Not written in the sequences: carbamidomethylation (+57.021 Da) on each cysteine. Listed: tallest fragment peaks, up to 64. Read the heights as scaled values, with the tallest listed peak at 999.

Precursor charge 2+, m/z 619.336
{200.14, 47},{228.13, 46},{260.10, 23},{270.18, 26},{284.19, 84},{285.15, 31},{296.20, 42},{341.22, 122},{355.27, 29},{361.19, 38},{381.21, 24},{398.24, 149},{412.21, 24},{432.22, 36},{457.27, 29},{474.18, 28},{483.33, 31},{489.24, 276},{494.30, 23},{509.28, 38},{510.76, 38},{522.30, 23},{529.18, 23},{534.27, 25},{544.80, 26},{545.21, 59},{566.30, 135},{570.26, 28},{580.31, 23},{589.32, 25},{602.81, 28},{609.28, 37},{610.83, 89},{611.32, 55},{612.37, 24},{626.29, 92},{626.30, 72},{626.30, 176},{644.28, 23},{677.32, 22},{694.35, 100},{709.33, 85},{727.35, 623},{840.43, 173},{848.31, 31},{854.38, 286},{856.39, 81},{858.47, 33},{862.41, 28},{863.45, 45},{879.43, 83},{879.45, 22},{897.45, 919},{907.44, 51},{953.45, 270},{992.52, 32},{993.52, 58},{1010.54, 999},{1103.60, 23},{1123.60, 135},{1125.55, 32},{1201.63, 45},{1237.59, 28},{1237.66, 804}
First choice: NLLGITHGAGER
Match probability: 99%
Molecular formula: C52H88N18O17; Share of listed intensity explained: 64%; Bonds covered: 8 of 11; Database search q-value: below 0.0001; From protein: Uncharacterized protein (CCNA_02436, A0A0H3CC34); Organism: Caulobacter vibrioides; Neutral mass: 1236.657 Da; Residues the ladder does not order: N1-L2, G10-R12
Fragment annotation: 361.19 is y3; 432.22 is y4; 489.24 is y5; 626.30 is y6; 727.35 is y7; 840.43 is y8; 897.45 is y9; 1010.54 is y10; 228.13 is b2; 341.22 is b3; 398.24 is b4; 612.37 is b6; 609.28 is y6-NH3; 412.21 is y8-NH3^2; 879.45 is y9-H2O; 992.52 is y10-H2O; 381.21 is b4-NH3; 494.30 is b5-NH3; 200.14 is a2; 1237.66 is p
Probably mixed in: LGIVCQGQAYK, charge 2, m/z 618.83; its peaks: 566.30 is y5; 694.35 is y6; 854.38 is y7; 953.45 is y8

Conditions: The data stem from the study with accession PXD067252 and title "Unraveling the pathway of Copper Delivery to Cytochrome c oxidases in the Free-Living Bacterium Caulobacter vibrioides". Origin (species): Caulobacter vibrioides NA1000. The sample: strain: NA1000; material: whole cells. Digestion enzyme: trypsin. Instrument for these spectra: timsTOF Pro.